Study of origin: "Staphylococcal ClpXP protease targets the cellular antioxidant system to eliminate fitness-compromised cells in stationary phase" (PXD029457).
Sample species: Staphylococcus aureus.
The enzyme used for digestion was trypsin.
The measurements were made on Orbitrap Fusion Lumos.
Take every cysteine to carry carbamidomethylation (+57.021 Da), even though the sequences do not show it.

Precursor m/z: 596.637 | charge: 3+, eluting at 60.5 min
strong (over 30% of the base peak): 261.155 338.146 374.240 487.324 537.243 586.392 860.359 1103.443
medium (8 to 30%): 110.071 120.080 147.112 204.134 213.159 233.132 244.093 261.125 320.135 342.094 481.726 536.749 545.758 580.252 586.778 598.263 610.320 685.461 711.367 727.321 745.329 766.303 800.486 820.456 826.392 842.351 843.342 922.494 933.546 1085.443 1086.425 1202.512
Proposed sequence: EAHPYFDQDVVIIGGK, probability 99%
Modifications: none
Bond coverage: 12 of 15
Stretches of unproven order: E1-H3, P4-Y5
Annotated peaks: imm. H at 110.071, imm. F at 120.080, y1 at 147.112, y2 at 204.134, internal-VI at 213.159, internal-DQ at 244.093, internal-PY at 261.125, y3 at 261.155, b3-H2O at 320.135, b3 at 338.146, y4 at 374.240, y5 at 487.324, b5-H2O at 580.252, y6 at 586.392, b5 at 598.263, y7 at 685.461, b6-H2O at 727.321, b6 at 745.329, internal-PYFDQD at 766.303, y8 at 800.486, b7-H2O at 842.351, b7 at 860.359, b9-NH3 at 1086.425, b9 at 1103.443, b10 at 1202.512